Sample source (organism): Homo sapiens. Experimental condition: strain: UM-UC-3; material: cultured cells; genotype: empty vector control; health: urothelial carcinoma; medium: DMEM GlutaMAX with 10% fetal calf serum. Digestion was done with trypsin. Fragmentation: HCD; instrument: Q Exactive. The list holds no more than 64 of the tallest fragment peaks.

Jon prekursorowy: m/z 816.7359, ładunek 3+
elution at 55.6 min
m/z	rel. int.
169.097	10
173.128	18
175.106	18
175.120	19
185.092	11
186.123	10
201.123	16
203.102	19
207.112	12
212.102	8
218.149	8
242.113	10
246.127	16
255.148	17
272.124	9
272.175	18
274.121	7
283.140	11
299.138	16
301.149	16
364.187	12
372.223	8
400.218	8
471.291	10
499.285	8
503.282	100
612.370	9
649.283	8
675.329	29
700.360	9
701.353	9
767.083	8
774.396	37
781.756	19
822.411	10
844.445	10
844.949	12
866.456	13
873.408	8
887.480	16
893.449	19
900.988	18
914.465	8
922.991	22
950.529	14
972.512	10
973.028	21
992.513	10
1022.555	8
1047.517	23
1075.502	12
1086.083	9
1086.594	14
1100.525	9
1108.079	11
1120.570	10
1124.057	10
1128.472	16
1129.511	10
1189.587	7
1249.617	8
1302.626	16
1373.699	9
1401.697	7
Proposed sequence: TTGEGTSLRGDINVC[Carbamidomethyl]IVGDPSTAK - 90%
Mods: carbamidomethylation on C15
Molecular formula: C100H170N30O39S
Monoisotopic mass: 2447.1962 Da
Precursor error: -4.2 ppm
Bonds covered: 9 of 23
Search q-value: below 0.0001
Protein match: DNA replication licensing factor MCM6 (MCM6, Q14566)
Protein positions: 379-402
Observed mass: 2447.186 Da
Marked peaks: a2 at 175.11, b2-H2O at 185.09, y2-NH3 at 201.12, b2 at 203.10, y2 at 218.15, b3-H2O at 242.11, VGD internal at 272.12, y5 at 503.28, y7 at 675.33, b14^2 at 701.35, y8 at 774.40, y9 at 887.48, y10 at 1047.52, b11 at 1075.50, b13 at 1302.63, y13 at 1373.70, b14 at 1401.70